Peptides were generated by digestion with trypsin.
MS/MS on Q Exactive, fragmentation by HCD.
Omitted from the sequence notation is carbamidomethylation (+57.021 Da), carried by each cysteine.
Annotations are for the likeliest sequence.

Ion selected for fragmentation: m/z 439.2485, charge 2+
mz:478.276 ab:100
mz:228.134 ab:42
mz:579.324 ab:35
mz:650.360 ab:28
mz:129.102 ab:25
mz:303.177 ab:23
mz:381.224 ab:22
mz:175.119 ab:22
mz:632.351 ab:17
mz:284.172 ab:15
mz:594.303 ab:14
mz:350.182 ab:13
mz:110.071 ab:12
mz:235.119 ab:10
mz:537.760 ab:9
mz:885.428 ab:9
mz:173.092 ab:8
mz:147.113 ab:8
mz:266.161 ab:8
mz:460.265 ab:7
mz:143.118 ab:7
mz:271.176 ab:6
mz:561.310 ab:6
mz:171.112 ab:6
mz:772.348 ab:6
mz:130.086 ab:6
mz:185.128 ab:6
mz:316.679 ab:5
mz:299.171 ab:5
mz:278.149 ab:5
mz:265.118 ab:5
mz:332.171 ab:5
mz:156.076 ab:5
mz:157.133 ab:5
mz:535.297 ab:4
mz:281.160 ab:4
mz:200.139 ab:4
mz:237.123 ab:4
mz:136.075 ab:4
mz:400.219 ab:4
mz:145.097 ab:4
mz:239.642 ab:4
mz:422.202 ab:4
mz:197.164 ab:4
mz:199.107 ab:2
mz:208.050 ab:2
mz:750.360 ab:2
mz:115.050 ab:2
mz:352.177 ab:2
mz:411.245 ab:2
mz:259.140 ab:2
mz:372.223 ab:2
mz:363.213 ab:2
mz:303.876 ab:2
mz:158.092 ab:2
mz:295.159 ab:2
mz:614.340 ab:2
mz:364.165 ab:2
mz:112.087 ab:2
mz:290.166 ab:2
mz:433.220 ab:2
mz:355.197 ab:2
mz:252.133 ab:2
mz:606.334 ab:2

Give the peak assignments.
y1 +K (147.113) | y2 +H (284.172) | y3 +P (381.224) | y4 +P (478.276) | y4(2+) (239.642) | y5 +T (579.324) | y5(2+) (290.166) | y6 +A (650.360) | b2 +GG (115.050) | b3 +L (228.134) | b4 +A (299.171) | b5 +T (400.219) | y1-H2O (129.102) | y1-NH3 (130.086) | y2-H2O (266.161) | y3-H2O (363.213) | y4-H2O (460.265) | y5-H2O (561.310) | y6-H2O (632.351) | y6-H2O(2+) (316.679) | b4-H2O (281.160) | a3 (200.139) | a4 (271.176) | a5 (372.223) | internal GL-CO (143.118) | internal AT-CO (145.097) | internal LA-CO (157.133) | internal GL (171.112) | internal AT (173.092) | internal LA (185.128) | internal TP (199.107) | internal PH (235.119) | internal PPH (332.171) | internal TPPH (433.220) | imm H (110.071)

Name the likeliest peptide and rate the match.
GGLATPPHK, probability 0.99